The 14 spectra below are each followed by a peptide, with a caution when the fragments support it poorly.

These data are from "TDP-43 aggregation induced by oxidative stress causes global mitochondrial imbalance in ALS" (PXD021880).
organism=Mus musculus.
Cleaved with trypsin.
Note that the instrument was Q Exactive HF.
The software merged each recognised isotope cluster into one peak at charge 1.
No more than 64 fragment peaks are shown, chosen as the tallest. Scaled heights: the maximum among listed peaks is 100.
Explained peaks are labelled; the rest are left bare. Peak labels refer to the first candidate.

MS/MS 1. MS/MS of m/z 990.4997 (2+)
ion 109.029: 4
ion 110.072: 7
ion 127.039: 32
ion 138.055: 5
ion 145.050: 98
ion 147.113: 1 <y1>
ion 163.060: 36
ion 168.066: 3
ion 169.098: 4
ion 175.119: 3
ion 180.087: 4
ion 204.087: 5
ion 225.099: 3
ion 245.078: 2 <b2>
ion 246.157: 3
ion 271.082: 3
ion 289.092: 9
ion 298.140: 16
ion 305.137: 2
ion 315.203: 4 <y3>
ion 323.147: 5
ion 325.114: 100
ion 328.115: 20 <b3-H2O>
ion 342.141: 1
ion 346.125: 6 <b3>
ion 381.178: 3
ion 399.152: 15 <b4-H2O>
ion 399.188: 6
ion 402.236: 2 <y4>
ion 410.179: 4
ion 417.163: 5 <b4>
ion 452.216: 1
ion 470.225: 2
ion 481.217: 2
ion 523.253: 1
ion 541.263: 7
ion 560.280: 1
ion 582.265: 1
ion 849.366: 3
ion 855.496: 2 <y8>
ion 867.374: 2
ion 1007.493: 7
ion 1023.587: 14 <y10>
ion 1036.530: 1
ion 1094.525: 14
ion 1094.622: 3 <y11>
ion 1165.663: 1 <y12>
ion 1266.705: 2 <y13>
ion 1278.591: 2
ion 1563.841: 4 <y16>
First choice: (+27.99)-SETAPAETAAPAPVEKSPAK (60%); else S(+27.99)ETAPAETAAPAPVEKSPAK (25%)
The peaks do not settle the modification site.
Neutral mass: 1978.985 Da

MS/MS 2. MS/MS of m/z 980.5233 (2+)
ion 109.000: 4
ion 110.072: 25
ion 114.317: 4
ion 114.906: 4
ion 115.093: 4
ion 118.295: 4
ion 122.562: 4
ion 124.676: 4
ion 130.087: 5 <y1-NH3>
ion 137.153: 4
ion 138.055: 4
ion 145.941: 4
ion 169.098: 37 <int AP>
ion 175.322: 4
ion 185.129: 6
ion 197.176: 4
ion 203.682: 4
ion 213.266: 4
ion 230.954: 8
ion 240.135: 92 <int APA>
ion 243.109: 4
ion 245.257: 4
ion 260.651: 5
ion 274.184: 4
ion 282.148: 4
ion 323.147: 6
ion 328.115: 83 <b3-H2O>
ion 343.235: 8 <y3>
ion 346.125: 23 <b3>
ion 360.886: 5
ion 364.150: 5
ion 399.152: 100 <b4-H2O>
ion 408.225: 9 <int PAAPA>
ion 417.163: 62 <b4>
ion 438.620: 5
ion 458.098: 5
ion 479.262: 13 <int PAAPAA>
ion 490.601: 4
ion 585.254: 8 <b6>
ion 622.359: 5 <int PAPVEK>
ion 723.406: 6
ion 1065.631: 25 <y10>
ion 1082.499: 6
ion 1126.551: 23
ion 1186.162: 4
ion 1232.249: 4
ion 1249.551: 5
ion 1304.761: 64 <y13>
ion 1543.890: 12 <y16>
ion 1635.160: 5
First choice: (+27.99)-SETAPAAPAAPAPVEKTPVK (35%)
Neutral mass: 1959.032 Da

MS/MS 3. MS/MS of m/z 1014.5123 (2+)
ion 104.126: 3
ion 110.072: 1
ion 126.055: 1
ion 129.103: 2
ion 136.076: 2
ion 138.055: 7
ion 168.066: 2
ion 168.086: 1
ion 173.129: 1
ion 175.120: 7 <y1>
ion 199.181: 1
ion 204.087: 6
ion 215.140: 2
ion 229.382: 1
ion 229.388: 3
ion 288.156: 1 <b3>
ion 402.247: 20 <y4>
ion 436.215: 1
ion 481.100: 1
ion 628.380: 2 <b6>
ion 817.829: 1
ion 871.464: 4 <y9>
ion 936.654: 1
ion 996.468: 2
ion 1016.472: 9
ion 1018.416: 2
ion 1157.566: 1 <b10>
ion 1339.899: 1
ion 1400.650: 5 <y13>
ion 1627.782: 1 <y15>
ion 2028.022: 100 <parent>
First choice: SVTLARPC(+57.02)E(+14.02)EPSVADAVGR (20%); else SVTLARPC(+57.02)EE(+14.02)PSVADAVGR (20%)
The peaks do not settle the modification site.
Neutral mass: 2027.010 Da

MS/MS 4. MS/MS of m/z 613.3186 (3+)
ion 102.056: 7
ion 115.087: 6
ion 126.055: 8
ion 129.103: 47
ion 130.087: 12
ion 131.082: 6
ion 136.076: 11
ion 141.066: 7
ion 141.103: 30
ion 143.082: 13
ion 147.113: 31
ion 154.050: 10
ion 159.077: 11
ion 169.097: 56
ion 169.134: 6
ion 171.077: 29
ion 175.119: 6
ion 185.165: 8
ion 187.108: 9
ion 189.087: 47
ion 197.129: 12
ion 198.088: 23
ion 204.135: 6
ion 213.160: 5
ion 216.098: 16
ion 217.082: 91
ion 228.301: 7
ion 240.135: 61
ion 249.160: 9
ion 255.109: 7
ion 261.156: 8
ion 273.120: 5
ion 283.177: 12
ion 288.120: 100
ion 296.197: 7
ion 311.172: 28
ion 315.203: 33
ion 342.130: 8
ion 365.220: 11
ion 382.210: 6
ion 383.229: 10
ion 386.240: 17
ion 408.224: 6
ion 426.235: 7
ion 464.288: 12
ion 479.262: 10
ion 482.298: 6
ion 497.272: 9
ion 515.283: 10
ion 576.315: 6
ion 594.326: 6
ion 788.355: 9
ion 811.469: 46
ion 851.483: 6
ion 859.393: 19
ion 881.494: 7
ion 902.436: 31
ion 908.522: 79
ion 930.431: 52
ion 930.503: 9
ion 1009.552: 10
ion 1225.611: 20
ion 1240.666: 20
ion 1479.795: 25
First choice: no confident match
Neutral mass: 1836.934 Da

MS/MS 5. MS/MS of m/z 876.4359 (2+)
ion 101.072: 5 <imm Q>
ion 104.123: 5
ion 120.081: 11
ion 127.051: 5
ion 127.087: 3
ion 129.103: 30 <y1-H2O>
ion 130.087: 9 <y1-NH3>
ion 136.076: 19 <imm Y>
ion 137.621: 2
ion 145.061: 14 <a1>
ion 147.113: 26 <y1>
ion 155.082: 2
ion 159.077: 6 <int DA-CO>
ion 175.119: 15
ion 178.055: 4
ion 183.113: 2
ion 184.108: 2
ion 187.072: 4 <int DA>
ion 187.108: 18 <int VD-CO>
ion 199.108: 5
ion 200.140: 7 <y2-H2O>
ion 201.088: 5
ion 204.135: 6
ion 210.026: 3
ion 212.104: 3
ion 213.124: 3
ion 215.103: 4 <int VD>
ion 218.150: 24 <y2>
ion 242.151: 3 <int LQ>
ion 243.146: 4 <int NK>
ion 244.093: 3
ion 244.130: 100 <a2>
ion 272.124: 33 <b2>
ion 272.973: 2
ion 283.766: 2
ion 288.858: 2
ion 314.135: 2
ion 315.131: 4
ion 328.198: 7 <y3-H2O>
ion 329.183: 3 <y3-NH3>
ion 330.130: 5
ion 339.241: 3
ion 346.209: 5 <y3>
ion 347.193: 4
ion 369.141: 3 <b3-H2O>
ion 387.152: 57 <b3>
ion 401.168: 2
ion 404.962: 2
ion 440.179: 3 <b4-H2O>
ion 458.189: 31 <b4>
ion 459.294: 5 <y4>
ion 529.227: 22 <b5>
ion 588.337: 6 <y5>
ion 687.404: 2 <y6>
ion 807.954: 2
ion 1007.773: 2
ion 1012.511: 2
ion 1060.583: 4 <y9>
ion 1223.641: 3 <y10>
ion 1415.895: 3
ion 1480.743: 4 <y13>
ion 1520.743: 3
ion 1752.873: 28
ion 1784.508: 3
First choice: (+57.02)-DVDAAYMNKVELQAK (55%); else D(+57.02)VDAAYMNKVELQAK (15%)
The peaks do not settle the modification site.
Neutral mass: 1750.857 Da

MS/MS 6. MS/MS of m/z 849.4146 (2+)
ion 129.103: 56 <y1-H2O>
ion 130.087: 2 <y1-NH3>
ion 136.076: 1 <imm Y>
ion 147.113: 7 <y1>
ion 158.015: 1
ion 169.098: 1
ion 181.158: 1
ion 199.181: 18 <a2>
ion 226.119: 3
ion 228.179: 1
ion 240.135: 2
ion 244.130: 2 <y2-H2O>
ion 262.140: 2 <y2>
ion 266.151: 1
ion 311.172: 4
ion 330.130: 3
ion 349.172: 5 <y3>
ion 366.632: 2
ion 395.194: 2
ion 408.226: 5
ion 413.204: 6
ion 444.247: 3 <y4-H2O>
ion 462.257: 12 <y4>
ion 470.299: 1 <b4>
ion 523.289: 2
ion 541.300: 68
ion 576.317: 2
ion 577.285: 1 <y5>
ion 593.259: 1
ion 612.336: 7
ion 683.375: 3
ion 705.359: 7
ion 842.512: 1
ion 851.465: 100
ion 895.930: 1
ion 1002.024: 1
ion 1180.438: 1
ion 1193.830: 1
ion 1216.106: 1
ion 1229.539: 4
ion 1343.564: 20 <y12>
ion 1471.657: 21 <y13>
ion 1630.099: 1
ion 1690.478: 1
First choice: LIKN(+0.98)NASTDYDLSDK (80%); else LIKNN(+0.98)ASTDYDLSDK (20%)
The peaks do not settle the modification site.
Neutral mass: 1696.815 Da

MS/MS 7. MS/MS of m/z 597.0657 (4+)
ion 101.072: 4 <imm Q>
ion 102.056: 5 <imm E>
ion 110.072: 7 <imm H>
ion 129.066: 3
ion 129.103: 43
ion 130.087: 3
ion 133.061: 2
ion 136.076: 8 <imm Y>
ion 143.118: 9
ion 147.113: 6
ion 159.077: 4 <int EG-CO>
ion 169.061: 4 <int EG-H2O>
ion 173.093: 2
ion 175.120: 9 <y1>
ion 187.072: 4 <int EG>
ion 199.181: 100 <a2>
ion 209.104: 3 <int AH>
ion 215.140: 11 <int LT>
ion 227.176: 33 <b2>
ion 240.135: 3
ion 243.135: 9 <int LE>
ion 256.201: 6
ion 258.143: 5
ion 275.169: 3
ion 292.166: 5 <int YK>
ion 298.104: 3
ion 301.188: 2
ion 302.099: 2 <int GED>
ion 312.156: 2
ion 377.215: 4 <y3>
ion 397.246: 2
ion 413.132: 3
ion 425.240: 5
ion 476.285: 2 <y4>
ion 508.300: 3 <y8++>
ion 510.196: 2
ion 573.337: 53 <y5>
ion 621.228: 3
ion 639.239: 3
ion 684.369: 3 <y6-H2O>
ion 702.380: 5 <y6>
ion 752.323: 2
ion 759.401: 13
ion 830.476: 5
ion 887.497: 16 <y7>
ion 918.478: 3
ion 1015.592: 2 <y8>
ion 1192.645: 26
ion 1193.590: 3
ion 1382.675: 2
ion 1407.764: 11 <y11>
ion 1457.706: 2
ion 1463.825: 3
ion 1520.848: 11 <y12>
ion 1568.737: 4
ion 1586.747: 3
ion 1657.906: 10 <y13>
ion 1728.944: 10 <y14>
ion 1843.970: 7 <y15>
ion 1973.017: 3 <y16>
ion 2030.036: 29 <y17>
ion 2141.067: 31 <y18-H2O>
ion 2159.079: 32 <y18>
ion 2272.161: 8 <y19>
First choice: LLEGEDAHLTQYKK(+57.02)EPVTTR (40%); else LLEGEDAHLTQYK(+57.02)KEPVTTR (30%)
The peaks do not settle the modification site.
Neutral mass: 2384.234 Da

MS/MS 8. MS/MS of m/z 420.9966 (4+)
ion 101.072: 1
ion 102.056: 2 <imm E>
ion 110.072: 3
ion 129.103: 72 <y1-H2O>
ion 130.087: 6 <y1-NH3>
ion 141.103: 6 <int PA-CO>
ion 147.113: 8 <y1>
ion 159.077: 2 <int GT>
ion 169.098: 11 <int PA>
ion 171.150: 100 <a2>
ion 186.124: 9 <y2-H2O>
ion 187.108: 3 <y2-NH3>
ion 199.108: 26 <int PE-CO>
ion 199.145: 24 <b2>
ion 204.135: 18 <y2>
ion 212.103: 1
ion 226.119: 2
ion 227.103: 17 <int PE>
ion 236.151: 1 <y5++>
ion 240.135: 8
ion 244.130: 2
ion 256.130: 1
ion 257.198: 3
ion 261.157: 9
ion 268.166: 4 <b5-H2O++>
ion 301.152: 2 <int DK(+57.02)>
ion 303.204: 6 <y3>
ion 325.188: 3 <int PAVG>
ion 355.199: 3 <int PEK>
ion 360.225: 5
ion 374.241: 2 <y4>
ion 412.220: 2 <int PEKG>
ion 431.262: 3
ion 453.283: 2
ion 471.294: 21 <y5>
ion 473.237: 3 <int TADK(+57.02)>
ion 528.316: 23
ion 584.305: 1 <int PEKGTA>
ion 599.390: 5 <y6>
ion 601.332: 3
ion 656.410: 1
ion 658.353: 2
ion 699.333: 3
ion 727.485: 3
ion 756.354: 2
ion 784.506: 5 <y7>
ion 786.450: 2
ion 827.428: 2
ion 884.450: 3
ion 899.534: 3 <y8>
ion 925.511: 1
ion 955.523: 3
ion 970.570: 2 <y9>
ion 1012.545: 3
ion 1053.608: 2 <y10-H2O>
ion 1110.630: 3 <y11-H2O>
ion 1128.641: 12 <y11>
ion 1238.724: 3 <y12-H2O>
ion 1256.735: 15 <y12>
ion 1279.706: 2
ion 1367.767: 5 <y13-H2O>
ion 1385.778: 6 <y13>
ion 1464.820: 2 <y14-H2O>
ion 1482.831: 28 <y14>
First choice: VVPEKGTADK(+57.02)KPAVGK (35%); else VVPEKGTAD(+57.02)KKPAVGK (25%); else VVPEKGTADKK(+57.02)PAVGK (15%)
The peaks do not settle the modification site.
Neutral mass: 1679.957 Da

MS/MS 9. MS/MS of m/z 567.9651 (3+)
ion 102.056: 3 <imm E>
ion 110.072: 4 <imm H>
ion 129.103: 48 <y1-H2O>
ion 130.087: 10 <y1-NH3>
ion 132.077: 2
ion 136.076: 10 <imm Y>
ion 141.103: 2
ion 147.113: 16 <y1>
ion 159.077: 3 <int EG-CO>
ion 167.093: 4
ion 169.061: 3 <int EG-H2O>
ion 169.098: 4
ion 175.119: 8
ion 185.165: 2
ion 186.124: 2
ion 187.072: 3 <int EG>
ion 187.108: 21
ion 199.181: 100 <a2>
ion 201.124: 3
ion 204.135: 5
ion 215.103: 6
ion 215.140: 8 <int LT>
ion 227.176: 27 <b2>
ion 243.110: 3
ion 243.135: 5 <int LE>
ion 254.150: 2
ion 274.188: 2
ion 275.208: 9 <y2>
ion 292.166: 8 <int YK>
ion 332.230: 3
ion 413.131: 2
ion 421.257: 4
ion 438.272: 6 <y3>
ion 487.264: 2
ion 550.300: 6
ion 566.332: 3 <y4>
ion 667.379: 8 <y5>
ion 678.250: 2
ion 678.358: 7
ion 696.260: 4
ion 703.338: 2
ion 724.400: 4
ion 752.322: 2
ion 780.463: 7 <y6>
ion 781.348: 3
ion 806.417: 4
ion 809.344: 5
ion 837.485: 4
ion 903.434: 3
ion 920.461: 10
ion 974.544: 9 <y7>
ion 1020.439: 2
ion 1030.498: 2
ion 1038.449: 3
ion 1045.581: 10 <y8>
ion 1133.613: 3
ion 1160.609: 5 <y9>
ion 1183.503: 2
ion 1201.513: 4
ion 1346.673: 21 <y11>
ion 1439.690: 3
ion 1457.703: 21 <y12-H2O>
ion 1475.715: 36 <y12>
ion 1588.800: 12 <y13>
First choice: LLEGEDAH(+57.02)LTQYKK (70%)
Neutral mass: 1700.873 Da

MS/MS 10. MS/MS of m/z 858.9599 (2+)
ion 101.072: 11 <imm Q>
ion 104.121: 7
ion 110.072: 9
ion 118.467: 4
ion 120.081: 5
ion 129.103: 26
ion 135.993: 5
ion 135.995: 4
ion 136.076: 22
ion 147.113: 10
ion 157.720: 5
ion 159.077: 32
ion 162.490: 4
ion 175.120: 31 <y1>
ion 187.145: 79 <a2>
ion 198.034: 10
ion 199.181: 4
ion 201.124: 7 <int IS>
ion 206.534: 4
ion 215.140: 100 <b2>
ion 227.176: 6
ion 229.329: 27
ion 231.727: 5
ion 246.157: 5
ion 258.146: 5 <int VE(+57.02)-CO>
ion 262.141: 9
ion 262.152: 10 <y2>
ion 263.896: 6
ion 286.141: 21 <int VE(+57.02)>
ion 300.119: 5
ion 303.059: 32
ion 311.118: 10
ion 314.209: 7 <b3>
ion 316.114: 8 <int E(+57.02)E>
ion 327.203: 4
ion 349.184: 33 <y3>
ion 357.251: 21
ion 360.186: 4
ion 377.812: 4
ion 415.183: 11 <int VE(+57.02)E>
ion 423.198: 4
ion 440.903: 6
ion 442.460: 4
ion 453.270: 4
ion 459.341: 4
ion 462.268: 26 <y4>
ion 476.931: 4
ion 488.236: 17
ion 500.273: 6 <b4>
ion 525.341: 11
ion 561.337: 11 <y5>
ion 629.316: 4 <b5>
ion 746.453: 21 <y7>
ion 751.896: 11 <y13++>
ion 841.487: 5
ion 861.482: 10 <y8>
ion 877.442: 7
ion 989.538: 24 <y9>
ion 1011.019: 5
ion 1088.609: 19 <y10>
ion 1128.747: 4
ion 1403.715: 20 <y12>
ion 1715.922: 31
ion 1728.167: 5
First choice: TIVE(+57.02)EVQDGKVISSR (70%)
Neutral mass: 1715.905 Da

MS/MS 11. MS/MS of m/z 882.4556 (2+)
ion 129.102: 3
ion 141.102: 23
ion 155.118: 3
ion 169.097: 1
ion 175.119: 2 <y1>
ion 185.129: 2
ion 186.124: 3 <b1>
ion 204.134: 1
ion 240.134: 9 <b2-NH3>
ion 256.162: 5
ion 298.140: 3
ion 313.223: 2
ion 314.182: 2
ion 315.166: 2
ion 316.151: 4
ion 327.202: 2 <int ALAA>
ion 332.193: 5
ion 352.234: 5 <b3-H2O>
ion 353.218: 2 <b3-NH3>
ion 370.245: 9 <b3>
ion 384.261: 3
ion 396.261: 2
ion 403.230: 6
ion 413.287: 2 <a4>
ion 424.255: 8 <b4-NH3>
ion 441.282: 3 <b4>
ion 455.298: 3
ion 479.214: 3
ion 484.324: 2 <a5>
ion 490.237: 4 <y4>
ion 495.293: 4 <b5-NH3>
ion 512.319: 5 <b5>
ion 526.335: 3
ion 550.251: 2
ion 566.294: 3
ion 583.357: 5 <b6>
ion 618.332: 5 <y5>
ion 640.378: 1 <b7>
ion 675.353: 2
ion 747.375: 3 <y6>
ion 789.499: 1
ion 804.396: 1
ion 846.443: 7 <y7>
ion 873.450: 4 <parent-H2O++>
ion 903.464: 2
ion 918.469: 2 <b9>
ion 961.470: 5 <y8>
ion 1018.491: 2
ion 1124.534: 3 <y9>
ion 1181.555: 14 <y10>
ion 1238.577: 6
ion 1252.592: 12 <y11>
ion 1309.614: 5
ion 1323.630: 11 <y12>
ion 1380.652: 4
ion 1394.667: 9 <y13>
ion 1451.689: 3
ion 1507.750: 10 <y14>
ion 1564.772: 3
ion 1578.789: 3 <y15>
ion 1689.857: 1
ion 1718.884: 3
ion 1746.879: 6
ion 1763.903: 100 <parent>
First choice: (+57.02)-KALAAAGYDVEKNNSR (40%); else K(+57.02)ALAAAGYDVEKNNSR (35%)
The peaks do not settle the modification site.
Neutral mass: 1762.897 Da

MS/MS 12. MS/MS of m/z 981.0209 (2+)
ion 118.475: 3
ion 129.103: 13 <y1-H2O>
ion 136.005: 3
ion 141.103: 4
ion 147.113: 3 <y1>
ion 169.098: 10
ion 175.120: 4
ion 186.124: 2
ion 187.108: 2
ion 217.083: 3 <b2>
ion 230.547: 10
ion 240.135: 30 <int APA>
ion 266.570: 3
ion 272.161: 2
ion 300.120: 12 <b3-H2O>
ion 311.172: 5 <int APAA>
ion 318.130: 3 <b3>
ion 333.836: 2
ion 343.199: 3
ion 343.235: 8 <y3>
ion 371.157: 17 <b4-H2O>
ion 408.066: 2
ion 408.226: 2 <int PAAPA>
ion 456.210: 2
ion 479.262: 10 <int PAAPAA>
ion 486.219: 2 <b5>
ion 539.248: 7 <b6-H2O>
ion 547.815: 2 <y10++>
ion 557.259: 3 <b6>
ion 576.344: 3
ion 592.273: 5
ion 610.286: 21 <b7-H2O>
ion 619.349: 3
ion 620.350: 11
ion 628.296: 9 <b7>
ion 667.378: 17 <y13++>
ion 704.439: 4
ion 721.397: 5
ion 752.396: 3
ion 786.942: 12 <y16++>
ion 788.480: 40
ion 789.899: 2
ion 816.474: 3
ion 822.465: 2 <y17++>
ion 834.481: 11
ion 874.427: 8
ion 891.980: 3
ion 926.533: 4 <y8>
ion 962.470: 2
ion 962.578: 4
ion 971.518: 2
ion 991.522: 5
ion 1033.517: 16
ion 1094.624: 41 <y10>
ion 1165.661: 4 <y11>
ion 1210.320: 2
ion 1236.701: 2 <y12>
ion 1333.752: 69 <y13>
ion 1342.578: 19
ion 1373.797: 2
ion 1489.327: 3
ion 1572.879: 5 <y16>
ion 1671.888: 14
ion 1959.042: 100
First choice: SETAPAAPAAPAPAEK(+57.02)TPVK (45%); else SETAPAAPAAPAPAE(+57.02)KTPVK (25%)
The peaks do not settle the modification site.
Neutral mass: 1960.027 Da

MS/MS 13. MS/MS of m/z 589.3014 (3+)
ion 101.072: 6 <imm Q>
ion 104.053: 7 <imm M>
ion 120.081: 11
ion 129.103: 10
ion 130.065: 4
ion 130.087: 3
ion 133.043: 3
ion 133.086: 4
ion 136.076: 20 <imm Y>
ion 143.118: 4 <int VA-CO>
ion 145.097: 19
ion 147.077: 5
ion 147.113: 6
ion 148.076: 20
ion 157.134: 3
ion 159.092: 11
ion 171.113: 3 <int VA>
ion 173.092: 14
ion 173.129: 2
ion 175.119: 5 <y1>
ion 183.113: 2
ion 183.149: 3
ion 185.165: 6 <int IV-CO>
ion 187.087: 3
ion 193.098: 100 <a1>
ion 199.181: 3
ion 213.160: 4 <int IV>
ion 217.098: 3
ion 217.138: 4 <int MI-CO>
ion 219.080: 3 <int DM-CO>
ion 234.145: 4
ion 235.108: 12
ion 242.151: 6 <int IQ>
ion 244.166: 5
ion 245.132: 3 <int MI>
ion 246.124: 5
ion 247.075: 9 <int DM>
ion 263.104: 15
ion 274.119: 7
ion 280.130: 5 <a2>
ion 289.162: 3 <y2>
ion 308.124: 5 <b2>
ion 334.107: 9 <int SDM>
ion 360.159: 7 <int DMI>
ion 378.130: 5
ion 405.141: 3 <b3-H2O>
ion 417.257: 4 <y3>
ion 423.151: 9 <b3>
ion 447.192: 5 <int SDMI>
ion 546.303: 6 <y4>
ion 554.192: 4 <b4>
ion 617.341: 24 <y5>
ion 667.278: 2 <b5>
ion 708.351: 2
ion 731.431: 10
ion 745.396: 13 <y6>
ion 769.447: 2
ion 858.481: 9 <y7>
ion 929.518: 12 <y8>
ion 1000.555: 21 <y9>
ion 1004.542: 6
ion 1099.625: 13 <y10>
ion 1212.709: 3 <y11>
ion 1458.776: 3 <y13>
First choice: (+57.02)-YSDMIVAAIQAEKNR (70%)
Neutral mass: 1764.882 Da

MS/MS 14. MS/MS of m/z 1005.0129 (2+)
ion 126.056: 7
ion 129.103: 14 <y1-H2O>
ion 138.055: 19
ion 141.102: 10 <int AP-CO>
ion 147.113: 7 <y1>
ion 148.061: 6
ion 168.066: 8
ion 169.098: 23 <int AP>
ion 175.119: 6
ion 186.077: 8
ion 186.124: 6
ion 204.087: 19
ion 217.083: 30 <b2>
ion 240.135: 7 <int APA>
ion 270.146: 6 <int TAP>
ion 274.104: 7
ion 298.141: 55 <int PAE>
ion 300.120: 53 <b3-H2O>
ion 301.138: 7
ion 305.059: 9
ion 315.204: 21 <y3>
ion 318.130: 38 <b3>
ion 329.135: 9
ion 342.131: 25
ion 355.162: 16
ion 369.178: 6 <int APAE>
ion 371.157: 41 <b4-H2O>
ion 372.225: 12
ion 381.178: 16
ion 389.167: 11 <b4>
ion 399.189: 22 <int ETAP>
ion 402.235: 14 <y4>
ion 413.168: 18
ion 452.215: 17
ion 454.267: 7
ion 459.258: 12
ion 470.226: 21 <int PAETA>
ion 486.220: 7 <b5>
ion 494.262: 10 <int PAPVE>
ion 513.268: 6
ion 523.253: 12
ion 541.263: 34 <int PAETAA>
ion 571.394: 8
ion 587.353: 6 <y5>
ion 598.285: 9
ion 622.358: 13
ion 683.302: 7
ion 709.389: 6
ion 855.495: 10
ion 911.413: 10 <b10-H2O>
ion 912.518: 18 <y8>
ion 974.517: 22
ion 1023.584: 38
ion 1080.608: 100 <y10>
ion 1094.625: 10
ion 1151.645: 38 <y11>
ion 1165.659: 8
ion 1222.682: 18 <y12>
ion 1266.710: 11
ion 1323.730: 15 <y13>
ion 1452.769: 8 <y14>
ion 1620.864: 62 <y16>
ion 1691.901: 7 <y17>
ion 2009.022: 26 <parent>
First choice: SETAPAETAAPAPVEK(+57.02)SPAK (70%)
Neutral mass: 2008.011 Da